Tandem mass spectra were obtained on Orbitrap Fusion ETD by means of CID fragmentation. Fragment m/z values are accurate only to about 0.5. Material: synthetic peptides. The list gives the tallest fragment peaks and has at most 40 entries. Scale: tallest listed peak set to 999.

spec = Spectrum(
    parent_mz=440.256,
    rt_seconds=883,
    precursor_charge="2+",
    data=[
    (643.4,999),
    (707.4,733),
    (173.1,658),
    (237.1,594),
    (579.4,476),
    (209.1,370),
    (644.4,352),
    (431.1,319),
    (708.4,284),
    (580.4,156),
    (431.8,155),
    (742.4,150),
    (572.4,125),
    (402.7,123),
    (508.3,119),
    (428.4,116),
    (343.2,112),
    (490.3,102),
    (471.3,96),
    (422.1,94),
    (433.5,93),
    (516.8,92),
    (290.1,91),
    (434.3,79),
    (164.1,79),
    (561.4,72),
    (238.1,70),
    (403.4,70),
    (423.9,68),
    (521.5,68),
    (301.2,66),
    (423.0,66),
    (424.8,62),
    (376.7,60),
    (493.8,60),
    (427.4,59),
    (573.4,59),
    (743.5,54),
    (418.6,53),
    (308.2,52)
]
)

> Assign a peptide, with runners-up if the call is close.
HVASLAKPG, probability 99%

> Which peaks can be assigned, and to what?
173.1 = y2 | 209.1 = a2 | 237.1 = b2 | 290.1 = b3-H2O | 301.2 = y3 | 308.2 = b3 | 402.7 = b8 2+ | 431.1 = precursor-H2O 2+ | 490.3 = b5-H2O | 508.3 = b5 | 561.4 = b6-H2O | 572.4 = y6 | 573.4 = y6 isotope | 579.4 = b6 | 580.4 = b6 isotope | 643.4 = y7 | 644.4 = y7 isotope | 707.4 = b7 | 708.4 = b7 isotope | 742.4 = y8 | 743.5 = y8 isotope

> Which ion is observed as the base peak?
The ion at m/z 643.4 is y7, corresponding to the last 7 residues (ASLAKPG), charge 1+.

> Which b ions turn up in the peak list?
b2, b3, b5, b6, b7 and b8.

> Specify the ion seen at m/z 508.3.
The peak at m/z 508.3 comes from b5, that is, the first 5 residues (HVASL), charge 1+.